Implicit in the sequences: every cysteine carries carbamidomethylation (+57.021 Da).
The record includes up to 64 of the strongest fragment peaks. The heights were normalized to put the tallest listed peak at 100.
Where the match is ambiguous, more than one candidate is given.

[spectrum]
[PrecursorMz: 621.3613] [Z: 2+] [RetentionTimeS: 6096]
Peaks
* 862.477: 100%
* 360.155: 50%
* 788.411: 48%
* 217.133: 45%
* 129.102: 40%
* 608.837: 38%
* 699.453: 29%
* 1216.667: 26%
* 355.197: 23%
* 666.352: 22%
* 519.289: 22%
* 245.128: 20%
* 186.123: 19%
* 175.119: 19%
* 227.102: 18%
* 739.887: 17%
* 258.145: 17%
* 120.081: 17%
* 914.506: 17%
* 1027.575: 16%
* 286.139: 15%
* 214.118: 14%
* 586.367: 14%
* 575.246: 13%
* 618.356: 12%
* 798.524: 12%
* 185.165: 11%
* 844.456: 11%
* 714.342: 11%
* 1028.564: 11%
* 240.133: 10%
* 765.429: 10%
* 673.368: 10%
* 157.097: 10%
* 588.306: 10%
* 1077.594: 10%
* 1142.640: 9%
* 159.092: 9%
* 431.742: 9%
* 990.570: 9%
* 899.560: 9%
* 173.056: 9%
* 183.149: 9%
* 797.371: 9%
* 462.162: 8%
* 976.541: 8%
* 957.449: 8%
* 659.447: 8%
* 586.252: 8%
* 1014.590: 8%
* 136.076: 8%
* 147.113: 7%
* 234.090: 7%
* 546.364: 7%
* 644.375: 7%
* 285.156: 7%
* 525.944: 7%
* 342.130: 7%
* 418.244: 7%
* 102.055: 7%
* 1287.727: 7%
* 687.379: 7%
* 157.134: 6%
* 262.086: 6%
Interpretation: VGADTVLAQIVR
Conf.: 90%
Mods: none | Molecular formula: C54H96N16O17 | Theoretical neutral mass: 1240.7139 Da | Precursor error: -4.7 ppm | Share of listed intensity explained: 15% | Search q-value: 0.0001
Assigned peaks: 129.102 (a2), 157.097 (b2), 175.119 (y1), 586.367 (y5), 699.453 (y6), 798.524 (y7), 899.560 (y8), 1014.590 (y9), 1142.640 (y11)
Apparently also in the isolation window: CTAEIPLTDAMIASLKK [z=3] - 147.113 (y1), 262.086 (b2), 462.162 (b4), 546.364 (y5), 575.246 (b5), 659.447 (y6), 1077.594 (y10), 1287.727 (y12)

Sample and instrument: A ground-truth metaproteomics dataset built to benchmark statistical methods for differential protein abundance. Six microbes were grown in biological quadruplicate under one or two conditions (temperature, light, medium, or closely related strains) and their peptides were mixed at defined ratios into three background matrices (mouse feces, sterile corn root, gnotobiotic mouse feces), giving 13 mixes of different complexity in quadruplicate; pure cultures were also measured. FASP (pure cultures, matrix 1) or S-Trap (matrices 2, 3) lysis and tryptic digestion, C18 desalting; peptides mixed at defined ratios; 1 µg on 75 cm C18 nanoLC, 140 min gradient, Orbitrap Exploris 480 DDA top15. For digestion, trypsin was used. Mass spectrometer Orbitrap Exploris 480, fragmentation HCD.